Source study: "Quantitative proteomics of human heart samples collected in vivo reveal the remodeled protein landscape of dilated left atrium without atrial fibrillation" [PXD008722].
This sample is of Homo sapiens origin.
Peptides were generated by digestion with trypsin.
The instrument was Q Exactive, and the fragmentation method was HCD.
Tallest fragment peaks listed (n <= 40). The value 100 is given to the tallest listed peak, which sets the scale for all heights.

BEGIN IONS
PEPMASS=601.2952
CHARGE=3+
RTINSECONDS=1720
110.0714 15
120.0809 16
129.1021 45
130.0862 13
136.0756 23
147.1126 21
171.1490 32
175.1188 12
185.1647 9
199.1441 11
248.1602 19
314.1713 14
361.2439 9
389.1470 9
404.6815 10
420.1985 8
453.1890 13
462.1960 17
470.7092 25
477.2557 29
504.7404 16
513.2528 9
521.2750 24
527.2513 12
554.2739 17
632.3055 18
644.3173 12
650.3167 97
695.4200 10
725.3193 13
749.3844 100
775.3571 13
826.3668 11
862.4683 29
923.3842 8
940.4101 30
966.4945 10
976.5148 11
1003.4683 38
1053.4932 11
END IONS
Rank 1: DGKHATDTNLVEC[+57.0215]LTK [0.99]
Matched intensity: 66%; Source protein: Ankyrin-2 (ANK2, Q01484); Organism: Homo sapiens; Observed mass: 1800.864 Da; Residues the ladder does not order: D1-D7
What each peak is: y1 at 147.1126; y2 at 248.1602; y3 at 361.2439; y4 at 521.2750; y5 at 650.3167; y6 at 749.3844; y7 at 862.4683; y8 at 976.5148; b7 at 725.3193; b8 at 826.3668; b9 at 940.4101; b9++ at 470.7092; b10 at 1053.4932; b10++ at 527.2513; y1-H2O at 129.1021; y1-NH3 at 130.0862; y5-H2O at 632.3055; b4-H2O at 420.1985; b8-H2O++ at 404.6815; b9-NH3 at 923.3842; b9-NH3++ at 462.1960; internal VEC[+57.0215] at 389.1470; imm H at 110.0714